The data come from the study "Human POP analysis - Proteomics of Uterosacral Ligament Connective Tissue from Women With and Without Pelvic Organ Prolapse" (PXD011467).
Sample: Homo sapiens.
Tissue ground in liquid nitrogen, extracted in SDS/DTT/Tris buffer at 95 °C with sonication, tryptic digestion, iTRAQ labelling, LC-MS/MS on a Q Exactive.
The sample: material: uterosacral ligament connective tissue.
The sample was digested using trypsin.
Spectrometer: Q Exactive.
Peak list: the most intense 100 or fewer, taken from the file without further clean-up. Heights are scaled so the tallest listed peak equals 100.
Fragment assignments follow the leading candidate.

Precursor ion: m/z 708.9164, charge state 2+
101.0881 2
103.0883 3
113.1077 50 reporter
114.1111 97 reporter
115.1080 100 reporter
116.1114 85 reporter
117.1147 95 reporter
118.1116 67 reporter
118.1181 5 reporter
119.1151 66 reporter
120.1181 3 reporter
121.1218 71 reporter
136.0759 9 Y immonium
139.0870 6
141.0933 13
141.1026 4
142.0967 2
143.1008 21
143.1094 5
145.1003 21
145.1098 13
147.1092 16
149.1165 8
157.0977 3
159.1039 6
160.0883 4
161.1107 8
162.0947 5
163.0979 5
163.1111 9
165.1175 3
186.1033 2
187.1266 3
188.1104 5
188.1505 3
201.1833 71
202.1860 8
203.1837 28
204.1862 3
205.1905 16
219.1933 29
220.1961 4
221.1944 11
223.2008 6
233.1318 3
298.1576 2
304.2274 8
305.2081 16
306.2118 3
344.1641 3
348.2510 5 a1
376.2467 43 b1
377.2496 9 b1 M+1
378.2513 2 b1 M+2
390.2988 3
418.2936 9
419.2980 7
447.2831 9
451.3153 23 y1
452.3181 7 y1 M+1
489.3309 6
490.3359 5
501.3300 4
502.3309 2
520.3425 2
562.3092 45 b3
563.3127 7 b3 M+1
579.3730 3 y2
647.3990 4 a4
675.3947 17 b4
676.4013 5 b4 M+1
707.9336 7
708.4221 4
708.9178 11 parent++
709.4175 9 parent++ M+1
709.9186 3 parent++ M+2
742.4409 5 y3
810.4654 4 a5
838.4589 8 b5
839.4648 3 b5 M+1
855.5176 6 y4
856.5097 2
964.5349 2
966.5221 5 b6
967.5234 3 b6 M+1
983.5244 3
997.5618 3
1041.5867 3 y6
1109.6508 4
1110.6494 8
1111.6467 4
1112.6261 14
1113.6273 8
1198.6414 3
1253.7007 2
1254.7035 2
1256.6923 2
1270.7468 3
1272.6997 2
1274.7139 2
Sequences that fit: {"[+304.2054]-ADALYQK[+304.2054]": "medium, 80%", "[+304.2054]-AADLYQK[+304.2054]": "very low, 5%", "none of these": "very low, 15%"}
The peaks leave doubt about the order of one residue pair.
Observed mass: 1415.818 Da